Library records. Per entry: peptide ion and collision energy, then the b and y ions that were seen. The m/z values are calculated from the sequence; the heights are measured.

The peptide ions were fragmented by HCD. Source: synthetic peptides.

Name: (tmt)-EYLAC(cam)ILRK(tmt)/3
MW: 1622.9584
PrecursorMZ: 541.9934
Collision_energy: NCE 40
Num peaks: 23
323.234 36 y3^2+
359.213 535 b1
376.276 874 y1
379.776 71 y4^2+
459.791 18 y5^2+
495.310 89 y6^2+
522.276 749 b2
532.377 54 y2
551.852 125 y7^2+
624.852 125 b8^2+
633.384 553 y8^2+
635.360 856 b3
645.461 54 y3
706.397 999 b4
758.545 36 y4
866.428 714 b5
918.576 125 y5
979.512 196 b6
989.613 196 y6
1092.596 107 b7
1102.697 107 y7
1248.697 36 b8
1265.760 54 y8

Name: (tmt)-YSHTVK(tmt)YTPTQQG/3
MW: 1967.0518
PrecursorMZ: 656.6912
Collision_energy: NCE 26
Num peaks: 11
204.098 240 y2
332.156 80 y3
359.690 40 b4^2+
480.266 70 b2
530.257 370 y5
587.853 270 b6^2+
617.324 50 b3
669.385 250 b7^2+
719.908 999 b8^2+
818.959 250 b10^2+
882.988 300 b11^2+

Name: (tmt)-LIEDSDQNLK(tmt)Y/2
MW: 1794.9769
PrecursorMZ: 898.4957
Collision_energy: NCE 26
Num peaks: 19
343.254 450 b1
456.338 310 b2
539.339 260 y2
585.381 260 b3
652.423 90 y3
700.408 639 b4
766.466 90 y4
787.440 60 b5
807.959 999 b10^2+
894.525 380 y5
902.467 450 b6
1009.552 50 y6
1030.525 70 b7
1096.584 360 y7
1144.568 90 b8
1211.611 140 y8
1257.652 90 b9
1340.653 170 y9
1453.737 170 y10

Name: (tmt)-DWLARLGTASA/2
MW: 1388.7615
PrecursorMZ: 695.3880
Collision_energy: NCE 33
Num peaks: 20
177.087 303 y2
248.124 76 y3
345.197 999 b1
349.172 13 y4
406.193 13 y5
436.253 341 b5^2+
492.795 51 b6^2+
519.277 25 y6
521.306 63 b7^2+
531.276 240 b2
571.830 139 b8^2+
607.348 228 b9^2+
644.361 405 b3
650.864 329 b10^2+
675.378 89 y7
715.398 215 b4
746.416 215 y8
859.500 177 y9
871.499 25 b5
1045.579 683 y10

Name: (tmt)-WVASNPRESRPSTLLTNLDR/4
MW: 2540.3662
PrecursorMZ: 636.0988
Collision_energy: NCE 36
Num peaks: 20
175.119 999 y1
416.250 100 b1
471.591 200 b10^3+
515.318 200 b2
517.273 100 y4
585.655 100 y15^3+
586.355 200 b3
604.330 100 b14^3+
618.321 500 y5
628.833 100 b9^2+
673.387 100 b4
686.881 200 y12^2+
709.382 100 y19^3+
713.722 300 b17^3+
731.405 300 y6
751.402 200 y13^2+
787.430 200 b5
789.759 999 b19^3+
844.489 200 y7
1129.621 200 y10